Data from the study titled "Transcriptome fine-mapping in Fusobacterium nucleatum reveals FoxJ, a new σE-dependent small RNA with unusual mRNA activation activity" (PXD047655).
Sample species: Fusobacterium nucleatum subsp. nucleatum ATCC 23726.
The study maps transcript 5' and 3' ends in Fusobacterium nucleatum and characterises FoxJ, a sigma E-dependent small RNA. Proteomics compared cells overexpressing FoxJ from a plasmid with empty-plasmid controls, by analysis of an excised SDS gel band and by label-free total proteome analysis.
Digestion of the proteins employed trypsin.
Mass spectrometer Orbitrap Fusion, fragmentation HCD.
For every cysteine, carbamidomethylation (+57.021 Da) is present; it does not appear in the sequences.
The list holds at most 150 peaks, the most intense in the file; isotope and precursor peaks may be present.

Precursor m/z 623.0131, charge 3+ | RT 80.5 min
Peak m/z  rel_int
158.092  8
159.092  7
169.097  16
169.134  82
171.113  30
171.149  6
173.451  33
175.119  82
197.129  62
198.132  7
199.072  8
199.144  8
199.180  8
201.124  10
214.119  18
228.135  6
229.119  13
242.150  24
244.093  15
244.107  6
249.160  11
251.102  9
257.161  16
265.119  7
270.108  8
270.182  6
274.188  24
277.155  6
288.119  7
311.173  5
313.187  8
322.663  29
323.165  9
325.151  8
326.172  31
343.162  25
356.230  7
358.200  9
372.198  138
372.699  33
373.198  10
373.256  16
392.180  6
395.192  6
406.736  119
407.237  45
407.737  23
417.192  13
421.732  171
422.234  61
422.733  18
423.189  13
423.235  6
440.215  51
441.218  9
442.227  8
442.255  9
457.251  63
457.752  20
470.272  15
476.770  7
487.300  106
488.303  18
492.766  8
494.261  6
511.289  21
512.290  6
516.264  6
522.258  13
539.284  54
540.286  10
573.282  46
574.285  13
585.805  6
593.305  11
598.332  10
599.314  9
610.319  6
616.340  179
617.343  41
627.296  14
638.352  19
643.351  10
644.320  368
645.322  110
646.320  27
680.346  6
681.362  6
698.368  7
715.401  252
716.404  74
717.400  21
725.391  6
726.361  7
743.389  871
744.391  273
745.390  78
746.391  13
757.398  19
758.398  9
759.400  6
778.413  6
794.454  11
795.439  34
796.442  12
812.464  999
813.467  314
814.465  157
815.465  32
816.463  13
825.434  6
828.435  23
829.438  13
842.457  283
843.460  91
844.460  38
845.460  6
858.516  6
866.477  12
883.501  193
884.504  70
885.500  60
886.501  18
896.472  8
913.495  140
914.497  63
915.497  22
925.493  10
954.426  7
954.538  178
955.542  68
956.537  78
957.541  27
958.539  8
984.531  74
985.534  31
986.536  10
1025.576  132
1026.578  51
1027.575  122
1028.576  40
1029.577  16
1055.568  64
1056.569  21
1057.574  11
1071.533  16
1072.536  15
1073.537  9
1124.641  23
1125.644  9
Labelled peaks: 812.464 = y7; 743.389 = b7; 644.320 = b6; 813.467 = y7 isotope; 842.457 = b8; 744.391 = b7 isotope; 883.501 = y8; 616.340 = y5; 954.538 = y9; 421.732 = b8++; 814.465 = a8; 913.495 = b9; 372.198 = b7++; 1025.576 = y10; 1027.575 = a11; 406.736 = y7++; 645.322 = b6 isotope; 487.300 = y4; 843.460 = b8 isotope; 169.134 = int. PV-CO; 175.119 = y1; 956.537 = a10; 745.390 = b7 2nd isotope; 984.531 = b10; 884.504 = y8 isotope; 955.542 = y9 isotope; 1055.568 = b11; 457.251 = b9++; 914.497 = b9 isotope; 197.129 = int. PV; 422.234 = b8++ isotope; 885.500 = a9; 539.284 = int. PVENV; 440.215 = int. PVEN; 1026.578 = y10 isotope; 573.282 = b5; 407.237 = y7++ isotope; 617.343 = y5 isotope; 1028.576 = a11 isotope; 844.460 = b8 2nd isotope; 795.439 = y7-NH3; 372.699 = b7++ isotope; 815.465 = a8 isotope; 326.172 = int. PVE; 985.534 = b10 isotope; 171.113 = int. AV; 322.663 = b6++; 957.541 = a10 isotope; 646.320 = b6 2nd isotope; 343.162 = int. VEN; 274.188 = y2; 242.150 = int. VAA; 1124.641 = y11; 407.737 = y7++ 2nd isotope; 915.497 = b9 2nd isotope; 1056.569 = b11 isotope; 457.752 = b9++ isotope; 638.352 = int. PVENVV; 214.119 = int. NV; 422.733 = b8++ 2nd isotope; 488.303 = y4 isotope; 886.501 = a9 isotope; 1029.577 = a11 2nd isotope; 257.161 = y2-NH3; 169.097 = int. AP; 373.256 = y3; 244.093 = int. EN; 470.272 = y4-NH3; 627.296 = b6-NH3; 574.285 = b5 isotope; 229.119 = int. EV; 746.391 = b7 3rd isotope; 417.192 = b3; 816.463 = a8 2nd isotope; 866.477 = y8-NH3; 796.442 = y7-NH3 isotope; 1057.574 = b11 2nd isotope; 794.454 = y7-H2O; 540.286 = int. PVENV isotope; 598.332 = y5-H2O; 201.124 = int. EV-CO; 986.536 = b10 2nd isotope; 373.198 = b7++ 2nd isotope; 599.314 = y5-NH3; 441.218 = int. PVEN isotope; 442.255 = y8++; 323.165 = b6++ isotope; 1125.644 = y11 isotope; 325.151 = int. VEN-H2O; 958.539 = a10 2nd isotope; 313.187 = int. NVV; 896.472 = b9-NH3; 492.766 = b10++; 199.144 = int. VV; 158.092 = y1-NH3; 198.132 = int. PV isotope; 356.230 = y3-NH3; 726.361 = b7-NH3; 825.434 = b8-NH3; 423.235 = b8++ 3rd isotope; 270.182 = int. AVV; 516.264 = b4; 228.135 = int. VGA; 171.149 = int. VV-CO; 845.460 = b8 3rd isotope; 311.173 = int. AAAP
Sequences that fit:
* RMEVGAVVAAAPVENVVR | 99%
Modified residues: none
Molecular formula: C80H139N25O24S
Monoisotopic mass: 1866.0146 Da
Error: +1.6 ppm
Matched intensity: 91%
Bond coverage: 14 of 17
Protein's organism: Fusobacterium nucleatum
Order not fixed by the main ion series: R1-E3, P12-V13